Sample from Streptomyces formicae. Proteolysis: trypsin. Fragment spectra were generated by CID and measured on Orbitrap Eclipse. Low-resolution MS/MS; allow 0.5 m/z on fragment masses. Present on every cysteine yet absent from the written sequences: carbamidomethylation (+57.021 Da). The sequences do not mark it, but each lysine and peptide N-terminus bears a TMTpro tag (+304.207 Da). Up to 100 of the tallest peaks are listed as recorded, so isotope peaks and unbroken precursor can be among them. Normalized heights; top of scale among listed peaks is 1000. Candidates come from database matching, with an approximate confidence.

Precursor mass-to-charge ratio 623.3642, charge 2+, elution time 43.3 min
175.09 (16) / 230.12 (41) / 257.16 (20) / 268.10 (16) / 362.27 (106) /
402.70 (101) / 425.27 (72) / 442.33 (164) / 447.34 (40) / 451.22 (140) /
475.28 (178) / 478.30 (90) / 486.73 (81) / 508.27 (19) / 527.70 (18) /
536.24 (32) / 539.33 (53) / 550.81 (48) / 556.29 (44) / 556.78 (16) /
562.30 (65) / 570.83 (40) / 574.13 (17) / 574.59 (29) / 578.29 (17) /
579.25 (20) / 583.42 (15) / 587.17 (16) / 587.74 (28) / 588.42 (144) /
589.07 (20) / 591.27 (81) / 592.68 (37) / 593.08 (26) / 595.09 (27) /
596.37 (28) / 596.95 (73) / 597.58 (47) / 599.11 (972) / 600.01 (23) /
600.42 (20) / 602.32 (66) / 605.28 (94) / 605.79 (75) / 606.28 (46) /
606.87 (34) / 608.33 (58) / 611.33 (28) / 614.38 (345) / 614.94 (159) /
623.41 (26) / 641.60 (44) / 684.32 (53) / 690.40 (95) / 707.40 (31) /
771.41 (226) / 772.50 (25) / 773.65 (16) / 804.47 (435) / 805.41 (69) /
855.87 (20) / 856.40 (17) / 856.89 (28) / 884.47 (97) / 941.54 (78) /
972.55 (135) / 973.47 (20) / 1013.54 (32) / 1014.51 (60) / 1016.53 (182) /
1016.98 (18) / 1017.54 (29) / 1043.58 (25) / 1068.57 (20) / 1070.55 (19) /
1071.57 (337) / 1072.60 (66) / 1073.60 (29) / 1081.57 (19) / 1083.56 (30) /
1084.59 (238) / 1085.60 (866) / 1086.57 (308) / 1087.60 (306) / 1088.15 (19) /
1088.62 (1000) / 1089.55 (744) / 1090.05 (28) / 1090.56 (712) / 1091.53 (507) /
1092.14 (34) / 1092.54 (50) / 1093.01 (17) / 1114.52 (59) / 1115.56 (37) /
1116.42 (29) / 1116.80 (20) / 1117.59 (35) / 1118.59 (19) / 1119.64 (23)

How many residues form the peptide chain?
A total of 9 residues.

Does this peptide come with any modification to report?
No modification to report.

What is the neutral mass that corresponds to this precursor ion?
The calculation (m/z − 1.00728) × 2 returns 1244.714 Da.

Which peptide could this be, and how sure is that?
#1 GISQNPAVR (confidence 99%)

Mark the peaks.
y1 175.09; b1 362.27; y4-17 425.27; y4 442.33; a2 447.34; b2 475.28; y5-17 539.33; y5 556.29; b3 562.30; p-18^2 614.38; y6 684.32; b4 690.40; y7 771.41; y7 13C 772.50; b5 804.47; b5 13C 805.41; y8 884.47; b7 972.55; b7 13C 973.47; a8 1043.58; b8 1071.57; b8 13C 1072.60

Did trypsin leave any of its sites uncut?
Missed cleavages: none.

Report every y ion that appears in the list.
y1, y4, y5, y6, y7 and y8.

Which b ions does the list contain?
b1, b2, b3, b4, b5, b7 and b8.

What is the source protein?
Uncharacterized protein (KY5_2520, A0A291Q7L0), residues 35 to 43.